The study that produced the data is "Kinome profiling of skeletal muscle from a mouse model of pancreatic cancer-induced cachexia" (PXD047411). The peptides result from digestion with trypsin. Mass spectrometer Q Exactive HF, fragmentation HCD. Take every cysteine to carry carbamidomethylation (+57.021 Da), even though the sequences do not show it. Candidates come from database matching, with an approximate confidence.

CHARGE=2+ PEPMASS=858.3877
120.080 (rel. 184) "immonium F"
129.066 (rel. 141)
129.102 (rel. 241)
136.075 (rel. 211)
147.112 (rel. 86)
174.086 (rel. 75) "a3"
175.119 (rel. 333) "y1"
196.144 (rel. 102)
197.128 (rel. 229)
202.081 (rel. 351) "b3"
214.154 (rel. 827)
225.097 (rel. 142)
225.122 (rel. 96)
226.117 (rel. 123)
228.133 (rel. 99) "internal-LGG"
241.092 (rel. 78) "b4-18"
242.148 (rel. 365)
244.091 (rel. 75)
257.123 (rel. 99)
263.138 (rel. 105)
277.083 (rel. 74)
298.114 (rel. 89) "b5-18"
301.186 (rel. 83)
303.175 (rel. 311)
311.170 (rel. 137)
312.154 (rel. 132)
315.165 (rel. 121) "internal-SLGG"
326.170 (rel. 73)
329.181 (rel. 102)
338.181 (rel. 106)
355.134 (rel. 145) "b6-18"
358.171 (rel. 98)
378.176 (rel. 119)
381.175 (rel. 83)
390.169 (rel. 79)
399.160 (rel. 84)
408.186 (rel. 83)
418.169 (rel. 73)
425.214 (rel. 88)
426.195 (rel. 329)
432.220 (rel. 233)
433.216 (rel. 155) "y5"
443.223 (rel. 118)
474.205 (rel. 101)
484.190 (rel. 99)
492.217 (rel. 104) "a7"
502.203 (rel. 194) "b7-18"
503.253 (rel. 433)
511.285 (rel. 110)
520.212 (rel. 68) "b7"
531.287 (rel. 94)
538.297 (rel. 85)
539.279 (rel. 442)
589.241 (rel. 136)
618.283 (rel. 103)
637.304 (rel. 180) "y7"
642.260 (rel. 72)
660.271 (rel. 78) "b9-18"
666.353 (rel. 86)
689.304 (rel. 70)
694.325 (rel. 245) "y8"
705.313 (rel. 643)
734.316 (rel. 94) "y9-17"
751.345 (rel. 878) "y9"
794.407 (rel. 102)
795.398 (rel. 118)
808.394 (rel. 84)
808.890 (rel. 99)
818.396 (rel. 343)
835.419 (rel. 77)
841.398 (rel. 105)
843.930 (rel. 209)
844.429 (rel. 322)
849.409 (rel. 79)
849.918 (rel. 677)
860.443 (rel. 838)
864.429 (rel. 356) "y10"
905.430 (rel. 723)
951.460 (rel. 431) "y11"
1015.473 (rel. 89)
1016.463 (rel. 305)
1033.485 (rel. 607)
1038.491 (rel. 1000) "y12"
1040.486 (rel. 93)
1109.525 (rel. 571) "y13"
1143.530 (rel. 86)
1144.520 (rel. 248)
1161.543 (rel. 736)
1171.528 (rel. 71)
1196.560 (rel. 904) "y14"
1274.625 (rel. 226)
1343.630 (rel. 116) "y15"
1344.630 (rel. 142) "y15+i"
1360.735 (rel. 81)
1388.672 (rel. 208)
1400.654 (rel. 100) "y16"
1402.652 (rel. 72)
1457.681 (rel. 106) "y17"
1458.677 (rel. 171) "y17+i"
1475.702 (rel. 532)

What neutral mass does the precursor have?
By the relation M = (m/z − 1.00728) × 2, M is 1714.761 Da.

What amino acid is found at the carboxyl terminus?
Arginine, R.

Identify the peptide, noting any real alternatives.
GGSGGGFSASSLGGGFGGGSR
Posterior probability: 99%

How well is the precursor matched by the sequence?
Since the calculated m/z is 858.3902, the error works out to -3.0 ppm.

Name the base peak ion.
The ion observed at m/z 1038.491 is y12. It represents the last 12 residues (SSLGGGFGGGSR), charge 1+.